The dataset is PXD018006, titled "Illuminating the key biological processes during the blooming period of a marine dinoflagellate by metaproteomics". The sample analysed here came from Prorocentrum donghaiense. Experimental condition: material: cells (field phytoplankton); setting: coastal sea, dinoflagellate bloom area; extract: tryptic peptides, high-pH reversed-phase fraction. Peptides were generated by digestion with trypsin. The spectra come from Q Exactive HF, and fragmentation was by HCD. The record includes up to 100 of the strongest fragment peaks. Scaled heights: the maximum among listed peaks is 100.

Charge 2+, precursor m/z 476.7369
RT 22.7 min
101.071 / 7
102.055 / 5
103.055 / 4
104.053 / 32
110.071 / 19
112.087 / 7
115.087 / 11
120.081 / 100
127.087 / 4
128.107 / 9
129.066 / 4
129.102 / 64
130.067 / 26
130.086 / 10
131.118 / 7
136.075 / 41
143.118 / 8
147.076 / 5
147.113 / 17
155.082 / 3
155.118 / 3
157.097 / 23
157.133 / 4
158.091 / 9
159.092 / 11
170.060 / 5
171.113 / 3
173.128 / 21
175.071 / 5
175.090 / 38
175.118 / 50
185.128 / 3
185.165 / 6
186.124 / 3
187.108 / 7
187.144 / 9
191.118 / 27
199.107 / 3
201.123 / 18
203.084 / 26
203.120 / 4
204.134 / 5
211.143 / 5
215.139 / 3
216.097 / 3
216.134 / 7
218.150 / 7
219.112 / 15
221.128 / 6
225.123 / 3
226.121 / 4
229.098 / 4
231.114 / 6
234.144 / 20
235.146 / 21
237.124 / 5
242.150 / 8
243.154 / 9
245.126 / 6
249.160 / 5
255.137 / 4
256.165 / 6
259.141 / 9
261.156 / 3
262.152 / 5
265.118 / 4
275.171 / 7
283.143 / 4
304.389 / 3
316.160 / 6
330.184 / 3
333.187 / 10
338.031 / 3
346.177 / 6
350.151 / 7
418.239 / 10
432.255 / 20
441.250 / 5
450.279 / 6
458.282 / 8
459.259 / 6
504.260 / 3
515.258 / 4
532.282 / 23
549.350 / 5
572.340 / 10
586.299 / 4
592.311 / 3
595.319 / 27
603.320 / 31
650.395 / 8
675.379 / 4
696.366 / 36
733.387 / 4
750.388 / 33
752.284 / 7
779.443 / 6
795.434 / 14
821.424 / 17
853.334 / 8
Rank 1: MAFANGVSR
Estimated confidence: firm, 99%
Formula: C40H65N13O12S
Calculated monoisotopic mass: 951.4596 Da
Bonds covered: 7 of 8
Identified fragments: imm. F = 120.081, y1 = 175.118, a2 = 175.090, y7 = 750.388, imm. M = 104.053, y6 = 603.320, b2 = 203.084, y5 = 532.282, y8 = 821.424, y4 = 418.239, y1-17 = 158.091, b3 = 350.151, imm. R-17 = 112.087, y2-17 = 245.126, y2 = 262.152, y5-17 = 515.258, y6-17 = 586.299